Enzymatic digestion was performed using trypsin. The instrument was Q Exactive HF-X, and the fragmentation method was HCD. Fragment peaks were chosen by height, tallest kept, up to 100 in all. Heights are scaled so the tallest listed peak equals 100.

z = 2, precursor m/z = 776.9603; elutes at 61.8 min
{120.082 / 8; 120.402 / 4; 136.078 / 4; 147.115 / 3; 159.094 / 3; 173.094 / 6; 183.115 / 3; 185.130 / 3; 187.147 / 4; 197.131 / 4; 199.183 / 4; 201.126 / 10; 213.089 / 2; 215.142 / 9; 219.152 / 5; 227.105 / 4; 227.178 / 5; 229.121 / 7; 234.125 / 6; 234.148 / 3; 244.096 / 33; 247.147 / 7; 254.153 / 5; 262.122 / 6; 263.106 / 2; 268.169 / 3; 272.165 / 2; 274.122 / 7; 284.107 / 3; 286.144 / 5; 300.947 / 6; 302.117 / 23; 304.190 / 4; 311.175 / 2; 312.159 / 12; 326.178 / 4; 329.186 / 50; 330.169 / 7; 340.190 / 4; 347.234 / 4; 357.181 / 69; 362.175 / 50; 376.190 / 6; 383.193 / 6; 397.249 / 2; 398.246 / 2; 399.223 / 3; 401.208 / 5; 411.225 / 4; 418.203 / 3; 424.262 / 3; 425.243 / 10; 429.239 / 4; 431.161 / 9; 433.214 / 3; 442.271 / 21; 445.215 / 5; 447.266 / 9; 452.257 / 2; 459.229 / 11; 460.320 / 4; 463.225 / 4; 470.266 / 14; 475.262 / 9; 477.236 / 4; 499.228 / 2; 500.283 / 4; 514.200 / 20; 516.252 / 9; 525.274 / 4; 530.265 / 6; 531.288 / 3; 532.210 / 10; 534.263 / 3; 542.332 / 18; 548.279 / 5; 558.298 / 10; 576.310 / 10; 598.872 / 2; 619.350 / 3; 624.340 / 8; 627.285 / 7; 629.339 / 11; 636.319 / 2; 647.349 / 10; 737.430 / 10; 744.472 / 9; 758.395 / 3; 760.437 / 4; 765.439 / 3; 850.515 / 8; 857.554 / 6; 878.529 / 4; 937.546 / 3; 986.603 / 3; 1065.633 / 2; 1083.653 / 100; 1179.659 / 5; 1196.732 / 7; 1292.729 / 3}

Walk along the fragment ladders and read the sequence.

In neutral form, the 2+ precursor at m/z 776.9603 has a mass of 1551.906 Da.

The y ladder begins at 19.018 (water plus a proton) and is read from the C-terminus:
y1 147.115: +128.097 = K
y2 234.148: +87.033 = S
y3 347.234: +113.086 = L/I
y4 460.320: +113.086 = L/I
y? 744.472: +284.152 = a gap (could be Q + R, in either order)
y? 857.554: +113.082 = L/I
y? 986.603: +129.049 = E
y? 1083.653: +97.050 = P
y? 1196.732: +113.079 = L/I
How far from the last y ion to MH+? 356.18 = residues not identified by this step

b series | from N-terminus | start H+ (1.007):
b? 244.096: +243.089 = a gap (could be D + Q, or E + N, or G + W, in either order)
b? 357.181: +113.085 = L/I
b? 470.266: +113.085 = L/I

That gives [243.089]LLPEL[284.152]LLSK; these steps do not settle the rest. Each L may be isoleucine.

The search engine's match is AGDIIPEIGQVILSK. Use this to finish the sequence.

AGD weighs 243.086, for the gap of 243.089.
GQV weighs 284.148, for the gap of 284.152.
The peptide's calculated mass is 1551.887 Da.

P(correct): 0.99
Assigned peaks: 1083.653 y10, 357.181 b4, 329.186 a4, 244.096 b3, 442.271 a5, 542.332 y10(2+), 470.266 b5, 744.472 y7, 624.340 internal PEIGQV, 1196.732 y11, 857.554 y8, 286.144 internal GDI, 347.234 y3, 340.190 internal IPE, 460.320 y4, 525.274 internal PEIGQ, 147.115 y1, 234.148 y2, 986.603 y9, 398.246 internal IGQV, 1065.633 y10-H2O, 452.257 b5-H2O, 598.872 y11(2+)